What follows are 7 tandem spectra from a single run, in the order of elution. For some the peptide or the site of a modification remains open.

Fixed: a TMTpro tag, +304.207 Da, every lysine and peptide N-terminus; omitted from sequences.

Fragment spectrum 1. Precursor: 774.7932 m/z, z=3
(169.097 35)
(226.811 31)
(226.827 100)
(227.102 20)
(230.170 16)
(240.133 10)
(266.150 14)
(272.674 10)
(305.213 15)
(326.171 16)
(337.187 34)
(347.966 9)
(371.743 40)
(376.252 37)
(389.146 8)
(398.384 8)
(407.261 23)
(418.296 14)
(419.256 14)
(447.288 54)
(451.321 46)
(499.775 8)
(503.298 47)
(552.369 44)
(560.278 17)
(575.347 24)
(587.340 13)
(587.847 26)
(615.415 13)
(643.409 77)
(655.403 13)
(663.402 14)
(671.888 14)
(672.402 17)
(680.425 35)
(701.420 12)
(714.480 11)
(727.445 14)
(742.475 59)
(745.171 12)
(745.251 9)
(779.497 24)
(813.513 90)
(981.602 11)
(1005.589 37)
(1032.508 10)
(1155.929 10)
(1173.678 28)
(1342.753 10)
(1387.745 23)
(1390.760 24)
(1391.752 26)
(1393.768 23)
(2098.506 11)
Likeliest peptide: AAPVVAPAPAPAPEVQTK [99%]
Intensity explained: 58%
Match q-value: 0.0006
Peaks accounted for: {"813.51": "b6", "643.41": "b4", "742.48": "b5", "447.29": "b2", "503.30": "y6++", "451.32": "y1", "552.37": "y2", "376.25": "b1", "1005.59": "y6", "680.43": "y3", "169.10": "int. AP", "337.19": "int. APAP", "1173.68": "y8", "779.50": "y4", "227.10": "int. PE", "326.17": "int. PEV", "305.21": "whole tag", "266.15": "int. PAP", "663.40": "y3-NH3", "587.34": "y8++", "615.42": "a4", "981.60": "b8", "714.48": "a5", "240.13": "int. APA"}

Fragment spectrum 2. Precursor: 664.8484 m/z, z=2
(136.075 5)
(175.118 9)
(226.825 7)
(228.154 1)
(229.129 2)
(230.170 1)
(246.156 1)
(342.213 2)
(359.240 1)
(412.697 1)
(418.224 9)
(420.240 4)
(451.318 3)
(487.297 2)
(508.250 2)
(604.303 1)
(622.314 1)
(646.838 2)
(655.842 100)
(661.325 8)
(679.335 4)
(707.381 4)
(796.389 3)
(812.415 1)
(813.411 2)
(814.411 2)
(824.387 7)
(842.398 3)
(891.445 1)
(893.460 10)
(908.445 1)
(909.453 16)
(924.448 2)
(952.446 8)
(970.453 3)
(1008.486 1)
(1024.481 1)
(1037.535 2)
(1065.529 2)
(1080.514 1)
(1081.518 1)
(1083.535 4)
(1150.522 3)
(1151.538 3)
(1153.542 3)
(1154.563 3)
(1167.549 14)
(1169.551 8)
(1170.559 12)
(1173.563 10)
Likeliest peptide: DW(ox)GYQLAR [90%]
Intensity explained: 63%
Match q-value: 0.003
Peaks accounted for: {"655.84": "parent-H2O++", "909.45": "y7", "175.12": "y1", "661.33": "b3-H2O", "952.45": "b5-H2O", "824.39": "b4-H2O", "136.08": "imm. Y", "679.34": "b3", "420.24": "b1", "707.38": "y6", "1083.54": "b6", "970.45": "b5", "842.40": "b4", "1065.53": "b6-H2O", "229.13": "y2-NH3", "342.21": "y3-NH3", "487.30": "y4", "359.24": "y3", "246.16": "y2", "622.31": "b2", "604.30": "b2-H2O"}

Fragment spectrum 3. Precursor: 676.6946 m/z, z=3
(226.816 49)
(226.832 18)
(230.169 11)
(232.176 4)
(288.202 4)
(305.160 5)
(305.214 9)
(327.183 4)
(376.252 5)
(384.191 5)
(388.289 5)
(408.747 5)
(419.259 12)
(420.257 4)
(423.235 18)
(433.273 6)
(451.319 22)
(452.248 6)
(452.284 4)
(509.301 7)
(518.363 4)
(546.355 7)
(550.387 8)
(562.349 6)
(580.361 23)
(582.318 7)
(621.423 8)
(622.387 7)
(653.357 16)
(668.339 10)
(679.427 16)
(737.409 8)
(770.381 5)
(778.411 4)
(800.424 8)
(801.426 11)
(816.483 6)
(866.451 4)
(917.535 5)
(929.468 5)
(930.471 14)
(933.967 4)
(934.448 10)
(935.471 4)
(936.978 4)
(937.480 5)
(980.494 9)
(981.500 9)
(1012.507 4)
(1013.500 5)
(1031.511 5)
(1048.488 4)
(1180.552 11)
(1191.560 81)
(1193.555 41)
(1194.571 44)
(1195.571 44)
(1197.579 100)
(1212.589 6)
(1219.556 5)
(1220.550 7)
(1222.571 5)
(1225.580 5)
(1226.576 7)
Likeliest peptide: FGIN(deam)ENMTHVEK [98%]
Intensity explained: 29%
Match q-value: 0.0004
Peaks accounted for: {"1195.57": "b8-NH3", "1194.57": "b8-H2O", "580.36": "y2", "451.32": "y1", "679.43": "y3", "305.21": "whole tag", "981.50": "b6 isotope", "980.49": "b6", "737.41": "b4", "622.39": "b3", "509.30": "b2", "562.35": "y2-H2O", "816.48": "y4", "1212.59": "b8", "408.75": "y4++", "917.54": "y5", "452.28": "b1", "866.45": "b5"}

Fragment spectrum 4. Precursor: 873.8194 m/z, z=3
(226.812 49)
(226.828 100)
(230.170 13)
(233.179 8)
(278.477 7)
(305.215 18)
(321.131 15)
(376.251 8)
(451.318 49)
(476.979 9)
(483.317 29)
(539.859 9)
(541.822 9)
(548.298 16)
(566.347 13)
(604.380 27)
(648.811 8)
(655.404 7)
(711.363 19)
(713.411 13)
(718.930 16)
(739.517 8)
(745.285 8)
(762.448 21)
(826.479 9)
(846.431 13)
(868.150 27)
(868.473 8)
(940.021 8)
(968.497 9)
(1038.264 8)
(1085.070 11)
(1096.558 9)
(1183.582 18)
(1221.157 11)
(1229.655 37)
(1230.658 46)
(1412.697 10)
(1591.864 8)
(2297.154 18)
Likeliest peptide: LKDLETQSQDGT(-h2o)FDK [45%]; LKDLETQSQD(-h2o)GTFDK [45%]
Same sequence; the site is what is uncertain.
Peaks accounted for, assuming the first: {"451.32": "y1", "483.32": "b3++", "604.38": "b5++", "868.15": "parent-NH3+++", "762.45": "b8++", "305.22": "whole tag", "1183.58": "y8", "718.93": "b7++", "713.41": "y3", "566.35": "y2", "1085.07": "b14++", "1412.70": "y10", "539.86": "b4++", "968.50": "y6", "826.48": "b9++", "1096.56": "y7"}

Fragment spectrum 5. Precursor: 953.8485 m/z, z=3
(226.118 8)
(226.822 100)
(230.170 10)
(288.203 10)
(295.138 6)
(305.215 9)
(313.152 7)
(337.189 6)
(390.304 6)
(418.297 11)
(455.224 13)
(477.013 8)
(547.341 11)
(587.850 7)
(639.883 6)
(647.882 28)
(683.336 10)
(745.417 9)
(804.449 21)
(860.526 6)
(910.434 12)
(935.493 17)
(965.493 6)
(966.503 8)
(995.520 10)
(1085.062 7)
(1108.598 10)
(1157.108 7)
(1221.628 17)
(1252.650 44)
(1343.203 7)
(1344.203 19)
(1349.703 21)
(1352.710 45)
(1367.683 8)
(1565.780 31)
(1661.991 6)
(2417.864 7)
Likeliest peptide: IEGSGNKPTN(deam)GSLSYTLENLR [99%]
Intensity explained: 43%
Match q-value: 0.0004
Species: Bdellovibrio bacteriovorus
Peaks accounted for: {"1252.65": "y11", "1565.78": "y14", "647.88": "b7++", "804.45": "b10++", "1221.63": "y20++", "418.30": "b1", "547.34": "b2", "288.20": "y2", "995.52": "y8", "1108.60": "y9", "305.22": "whole tag", "745.42": "y6", "1367.68": "y12", "1085.06": "y17++", "1157.11": "y19++", "1343.20": "b20++", "390.30": "a1"}

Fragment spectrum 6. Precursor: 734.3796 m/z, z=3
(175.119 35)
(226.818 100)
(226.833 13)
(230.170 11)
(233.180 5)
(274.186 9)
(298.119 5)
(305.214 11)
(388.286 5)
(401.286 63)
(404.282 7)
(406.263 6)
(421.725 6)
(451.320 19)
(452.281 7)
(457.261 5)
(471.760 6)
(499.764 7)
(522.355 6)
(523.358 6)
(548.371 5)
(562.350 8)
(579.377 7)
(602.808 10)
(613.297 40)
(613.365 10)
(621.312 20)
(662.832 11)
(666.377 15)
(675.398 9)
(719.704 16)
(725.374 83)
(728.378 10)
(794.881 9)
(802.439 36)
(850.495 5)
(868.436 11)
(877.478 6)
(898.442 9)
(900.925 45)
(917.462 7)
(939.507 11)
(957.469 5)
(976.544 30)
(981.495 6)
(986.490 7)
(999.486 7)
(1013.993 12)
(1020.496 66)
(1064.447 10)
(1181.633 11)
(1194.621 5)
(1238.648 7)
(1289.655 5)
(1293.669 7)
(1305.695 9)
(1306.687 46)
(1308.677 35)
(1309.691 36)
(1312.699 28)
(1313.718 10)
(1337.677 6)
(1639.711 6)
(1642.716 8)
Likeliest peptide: THNQGVFDVYTPDILR with a sodium ion in place of a proton (+21.982 Da) (unlocalised) [90%]
Peaks accounted for: {"401.29": "y3", "900.93": "b13++", "613.30": "b8++", "175.12": "y1", "976.54": "y8", "662.83": "b9++", "305.21": "whole tag", "613.37": "y5", "728.38": "parent-H2O+++", "794.88": "b11++", "898.44": "y15++", "421.73": "b5++", "877.48": "y7", "406.26": "b1", "957.47": "b14++"}

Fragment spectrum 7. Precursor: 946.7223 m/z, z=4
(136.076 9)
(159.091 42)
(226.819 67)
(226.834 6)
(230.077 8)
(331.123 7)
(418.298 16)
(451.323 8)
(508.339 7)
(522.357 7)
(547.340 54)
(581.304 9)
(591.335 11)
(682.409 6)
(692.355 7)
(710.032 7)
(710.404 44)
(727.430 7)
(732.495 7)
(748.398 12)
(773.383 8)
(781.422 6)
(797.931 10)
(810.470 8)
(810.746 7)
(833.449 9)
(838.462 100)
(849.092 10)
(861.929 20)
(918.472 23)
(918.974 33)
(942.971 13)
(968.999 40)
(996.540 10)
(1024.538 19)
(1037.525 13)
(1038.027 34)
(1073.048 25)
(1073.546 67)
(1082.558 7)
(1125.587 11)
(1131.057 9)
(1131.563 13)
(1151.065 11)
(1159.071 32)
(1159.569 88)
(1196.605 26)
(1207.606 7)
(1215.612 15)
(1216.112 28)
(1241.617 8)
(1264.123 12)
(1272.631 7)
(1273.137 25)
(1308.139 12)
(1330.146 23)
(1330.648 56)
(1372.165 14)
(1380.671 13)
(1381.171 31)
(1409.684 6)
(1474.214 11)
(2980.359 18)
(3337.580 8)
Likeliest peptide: LEYQWTN(deam)NIGDAHTIGTRPDNGMLSLGVSYR [45%]; LEYQWTNN(deam)IGDAHTIGTRPDNGMLSLGVSYR [45%]
Same sequence; the site is what is uncertain.
Peaks accounted for, assuming the first: {"838.46": "b4", "1159.57": "y22++ isotope", "1330.65": "y25++ isotope", "547.34": "b2", "710.40": "b3", "159.09": "imm. W", "969.00": "y18++", "918.97": "y17++ isotope", "1159.07": "y22++", "1381.17": "y26++ isotope", "1216.11": "y23++ isotope", "1196.61": "y11", "1073.05": "y20++", "918.47": "y17++", "1330.15": "y25++", "861.93": "y16++", "1024.54": "b5", "418.30": "b1", "1215.61": "y23++", "1372.17": "y26-NH3++", "1037.53": "y19++", "1380.67": "y26++", "1264.12": "y24-NH3++", "1125.59": "b6", "996.54": "a5", "581.30": "y5", "136.08": "imm. Y", "810.47": "a4", "230.08": "int. N(deam)N", "331.12": "int. TN(deam)N", "1272.63": "y24++", "810.75": "y23+++", "1082.56": "y10", "781.42": "y7", "682.41": "a3"}

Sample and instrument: Peptides were generated by digestion with trypsin. The peptides were measured on Orbitrap Fusion Lumos.